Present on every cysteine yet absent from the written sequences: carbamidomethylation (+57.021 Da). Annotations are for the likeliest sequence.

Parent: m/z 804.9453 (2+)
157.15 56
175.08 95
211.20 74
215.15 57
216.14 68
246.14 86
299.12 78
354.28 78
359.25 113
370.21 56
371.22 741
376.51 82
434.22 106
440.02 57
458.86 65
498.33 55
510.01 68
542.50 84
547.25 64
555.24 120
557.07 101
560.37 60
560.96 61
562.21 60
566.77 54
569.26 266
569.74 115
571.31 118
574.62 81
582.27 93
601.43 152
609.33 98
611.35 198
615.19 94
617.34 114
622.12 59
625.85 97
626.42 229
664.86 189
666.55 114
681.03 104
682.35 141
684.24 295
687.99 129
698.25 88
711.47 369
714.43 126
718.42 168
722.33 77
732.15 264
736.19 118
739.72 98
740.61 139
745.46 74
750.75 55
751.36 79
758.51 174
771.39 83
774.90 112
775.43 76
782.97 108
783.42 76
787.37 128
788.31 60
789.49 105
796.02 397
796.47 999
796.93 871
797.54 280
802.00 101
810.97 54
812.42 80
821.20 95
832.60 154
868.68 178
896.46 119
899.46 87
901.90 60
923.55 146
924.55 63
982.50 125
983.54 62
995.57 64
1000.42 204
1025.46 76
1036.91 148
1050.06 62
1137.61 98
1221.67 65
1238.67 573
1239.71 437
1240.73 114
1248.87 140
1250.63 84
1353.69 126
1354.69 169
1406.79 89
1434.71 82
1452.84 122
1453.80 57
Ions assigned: 175.08 (y1+ +R) | 246.14 (y2+ +A) | 359.25 (y3+ +I) | 609.33 (y5+ +HI) | 896.46 (y8+ +VST) | 995.57 (y9+ +V) | 498.33 (y9++) | 1238.67 (y12+ +GGE) | 1353.69 (y13+ +D) | 1452.84 (y14+ +V) | 371.22 (b3+ +RVD) | 812.42 (b8+) | 899.46 (b9+ +S) | 1000.42 (b10+ +T) | 1137.61 (b11+ +H) | 1250.63 (b12+ +I) | 1434.71 (b14+ +IA) | 157.15 (y1-H2O+) | 1221.67 (y12-NH3+) | 354.28 (b3-NH3+) | 982.50 (b10-H2O+) | 796.02 (prec-H2O++) | 796.93 (prec-NH3++) | 1239.71 (y12+ M+1) | 1453.80 (y14+ M+1)
Shortlist: {"RVDGGEVVSTHIIAR": "secure, 99%"}
PTMs: none; Molecular formula: C68H117N23O22; Monoisotopic mass: 1607.8744 Da; Mass error: +1.1 ppm; Matched intensity: 34%; Backbone bonds with an ion: 12 of 14; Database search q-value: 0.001

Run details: Organism of origin: Trichodesmium erythraeum IMS101. Experimental condition: strain: IMS101. Digestion was done with trypsin. Measurements were performed with Orbitrap Fusion as the instrument. The fragment scans are low resolution (about ±0.5 m/z).